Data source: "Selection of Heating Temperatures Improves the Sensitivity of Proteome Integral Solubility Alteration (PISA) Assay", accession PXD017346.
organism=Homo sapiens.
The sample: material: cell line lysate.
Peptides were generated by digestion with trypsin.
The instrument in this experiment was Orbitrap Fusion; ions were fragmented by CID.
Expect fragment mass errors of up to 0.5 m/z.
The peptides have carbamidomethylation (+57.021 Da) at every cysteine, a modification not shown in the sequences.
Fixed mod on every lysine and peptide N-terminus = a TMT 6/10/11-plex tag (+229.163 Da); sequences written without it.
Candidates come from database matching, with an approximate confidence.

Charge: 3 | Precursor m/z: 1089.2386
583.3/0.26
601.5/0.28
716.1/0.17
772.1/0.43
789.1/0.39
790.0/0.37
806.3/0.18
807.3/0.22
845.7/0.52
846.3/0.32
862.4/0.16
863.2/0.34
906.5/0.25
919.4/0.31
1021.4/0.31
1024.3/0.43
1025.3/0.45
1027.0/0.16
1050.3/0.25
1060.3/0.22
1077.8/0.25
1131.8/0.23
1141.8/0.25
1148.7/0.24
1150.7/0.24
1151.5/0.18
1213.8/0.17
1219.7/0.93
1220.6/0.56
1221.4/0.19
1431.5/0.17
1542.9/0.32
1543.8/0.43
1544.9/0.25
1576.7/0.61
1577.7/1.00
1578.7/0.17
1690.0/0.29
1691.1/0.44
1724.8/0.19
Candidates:
* YVWQGPTSAPILFPVTEEDPILSSFSR - 90%
PTMs: only the fixed ones
Molecular formula: C150[13C]4H230N33[15N]O44
Theoretical neutral mass: 3264.6910 Da
Error: +0.9 ppm
Share of listed intensity explained: 50%
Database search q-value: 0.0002
Organism: Homo sapiens
Neutral mass: 3264.694 Da
Residues the ladder does not order: Y1-Q4, G5-S8, P10-I11, P14-E17, P20-L22, S23-R27
Fragment matches:
- 583.3: y5
- 772.1: b12 2+
- 789.1: y14 2+
- 806.3: b4
- 845.7: b13 2+
- 862.4: y15 2+
- 906.5: y8
- 919.4: y16 2+
- 1021.4: y9
- 1024.3: y18 2+
- 1148.7: b8
- 1150.7: y10
- 1151.5: y10 M+1
- 1219.7: b9
- 1220.6: b9 M+1
- 1542.9: b12
- 1576.7: y14
- 1690.0: b13